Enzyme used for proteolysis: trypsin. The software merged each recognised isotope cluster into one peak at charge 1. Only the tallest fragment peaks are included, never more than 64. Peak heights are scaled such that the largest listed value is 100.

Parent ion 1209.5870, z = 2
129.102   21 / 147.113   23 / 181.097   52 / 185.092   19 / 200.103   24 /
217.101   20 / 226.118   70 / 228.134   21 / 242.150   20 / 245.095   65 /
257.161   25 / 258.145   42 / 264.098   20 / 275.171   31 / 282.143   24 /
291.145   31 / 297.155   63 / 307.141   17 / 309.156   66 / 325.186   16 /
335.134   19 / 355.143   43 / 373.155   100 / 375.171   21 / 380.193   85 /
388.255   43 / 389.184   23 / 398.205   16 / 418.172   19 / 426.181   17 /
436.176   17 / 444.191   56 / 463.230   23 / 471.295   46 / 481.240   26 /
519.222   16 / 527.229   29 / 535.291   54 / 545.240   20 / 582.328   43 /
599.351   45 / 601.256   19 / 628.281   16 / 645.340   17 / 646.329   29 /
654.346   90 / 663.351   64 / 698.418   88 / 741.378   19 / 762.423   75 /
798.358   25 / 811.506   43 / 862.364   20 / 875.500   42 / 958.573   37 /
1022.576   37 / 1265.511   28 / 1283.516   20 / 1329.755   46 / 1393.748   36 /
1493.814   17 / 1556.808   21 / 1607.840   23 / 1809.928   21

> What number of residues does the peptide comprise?
21 residues long.

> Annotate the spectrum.
y1-H2O+: 129.102
y1+: 147.113
b2-CH4SO+: 181.097
internal QA: 200.103
a2+: 217.101
internal PQ: 226.118
internal VQ: 228.134
internal LQ: 242.150
b2+: 245.095
y2-H2O+: 257.161
y2-NH3+: 258.145
y2+: 275.171
internal PQA: 297.155
b3-CH4SO+: 309.156
internal YGN: 335.134
b3-H2O+: 355.143
b3+: 373.155
internal VQM(ox): 375.171
b4-CH4SO+: 380.193
y3+: 388.255
internal QM(ox)L: 389.184
internal PQAT: 398.205
b4-H2O+: 426.181
b4+: 444.191
y4-CH4SO+: 471.295
b5-CH4SO+: 481.240
b5-H2O+: 527.229
y4+: 535.291
b5+: 545.240
y5-CH4SO+: 599.351
b6-H2O+: 628.281
y5-NH3+: 646.329
y5+: 663.351
y6-CH4SO+: 698.418
y6+: 762.423
b8-CH4SO+: 798.358
y7-CH4SO+: 811.506
b8+: 862.364
y7+: 875.500
y8-CH4SO+: 958.573
y8+: 1022.576
b12-H2O+: 1265.511
b12+: 1283.516
y12-CH4SO+: 1329.755
y12+: 1393.748
y13+: 1556.808
y14-CH4SO+: 1607.840
y16-CH4SO+: 1809.928

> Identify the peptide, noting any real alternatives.
M(ox)PQATTTDYGNSLFIVQM(ox)LQK (99%)